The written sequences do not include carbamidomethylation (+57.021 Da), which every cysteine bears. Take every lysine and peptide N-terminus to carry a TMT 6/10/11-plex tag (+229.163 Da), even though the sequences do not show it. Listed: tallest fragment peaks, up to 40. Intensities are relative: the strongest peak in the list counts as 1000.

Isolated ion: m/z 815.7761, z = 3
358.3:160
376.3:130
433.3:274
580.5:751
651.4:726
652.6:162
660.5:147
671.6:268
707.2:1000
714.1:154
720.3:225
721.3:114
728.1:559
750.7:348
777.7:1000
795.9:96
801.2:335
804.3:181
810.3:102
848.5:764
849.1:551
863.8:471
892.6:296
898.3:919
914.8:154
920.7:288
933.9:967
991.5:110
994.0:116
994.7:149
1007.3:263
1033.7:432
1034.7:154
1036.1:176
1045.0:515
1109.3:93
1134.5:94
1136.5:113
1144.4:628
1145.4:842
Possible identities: no confident match
Measured neutral mass: 2444.306 Da

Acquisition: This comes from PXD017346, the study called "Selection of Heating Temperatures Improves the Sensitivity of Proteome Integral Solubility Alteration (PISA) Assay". The analysed material came from Homo sapiens. Sample details: material: cell line lysate. Proteolysis: trypsin. Instrument and fragmentation method: Orbitrap Fusion, CID. Fragment m/z values are accurate only to about 0.5.